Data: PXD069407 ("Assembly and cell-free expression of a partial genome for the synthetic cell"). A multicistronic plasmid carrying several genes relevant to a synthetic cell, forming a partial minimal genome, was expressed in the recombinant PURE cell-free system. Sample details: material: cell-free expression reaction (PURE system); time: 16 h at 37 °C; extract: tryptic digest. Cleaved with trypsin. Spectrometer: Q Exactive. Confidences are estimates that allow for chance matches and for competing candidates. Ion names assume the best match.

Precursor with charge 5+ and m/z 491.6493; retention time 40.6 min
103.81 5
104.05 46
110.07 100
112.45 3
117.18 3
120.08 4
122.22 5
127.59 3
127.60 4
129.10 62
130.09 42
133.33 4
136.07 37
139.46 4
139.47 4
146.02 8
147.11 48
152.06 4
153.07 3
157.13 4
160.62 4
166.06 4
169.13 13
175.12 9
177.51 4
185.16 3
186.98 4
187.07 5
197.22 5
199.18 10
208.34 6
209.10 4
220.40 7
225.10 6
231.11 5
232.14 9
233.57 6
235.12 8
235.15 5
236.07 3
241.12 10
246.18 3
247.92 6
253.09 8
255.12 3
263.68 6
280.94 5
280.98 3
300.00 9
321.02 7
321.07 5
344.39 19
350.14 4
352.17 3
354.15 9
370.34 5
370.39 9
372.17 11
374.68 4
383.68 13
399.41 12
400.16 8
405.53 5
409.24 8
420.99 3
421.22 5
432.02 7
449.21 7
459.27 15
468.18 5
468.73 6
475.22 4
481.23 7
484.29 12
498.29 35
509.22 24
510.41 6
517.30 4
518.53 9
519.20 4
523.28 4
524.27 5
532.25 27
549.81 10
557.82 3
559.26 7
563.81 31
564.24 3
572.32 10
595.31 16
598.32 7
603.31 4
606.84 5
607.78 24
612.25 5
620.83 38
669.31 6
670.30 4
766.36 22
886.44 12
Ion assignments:
  175.12 y1 +R
  232.14 y2 +G
  475.22 y5 +GGE
  532.25 y6 +G
  669.31 y7 +H
  766.36 y8 +P
  383.68 y8 2+
  559.26 y11 2+ +VDH
  607.78 y12 2+ +P
  405.53 y12 3+
  498.29 b10 2+
  563.81 b11 2+ +M
  620.83 b12 2+ +N
  374.68 y8-H2O 2+
  129.10 a2
  187.07 int GE
  225.10 int DH-CO
  235.12 int HP
  253.09 int DH
  449.21 int PVDH
  104.05 immonium M
  110.07 immonium H
Candidates, best first:
#1 GVRPTVRGTAMNPVDHPHGGGEGR | strong, 90%
PTMs: none; Theoretical neutral mass: 2453.2095 Da; Precursor mass error: +0.3 ppm; Share of listed intensity explained: 44%; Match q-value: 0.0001; Protein: Large ribosomal subunit protein uL2 (rplB, P60424); Position in protein: 215-238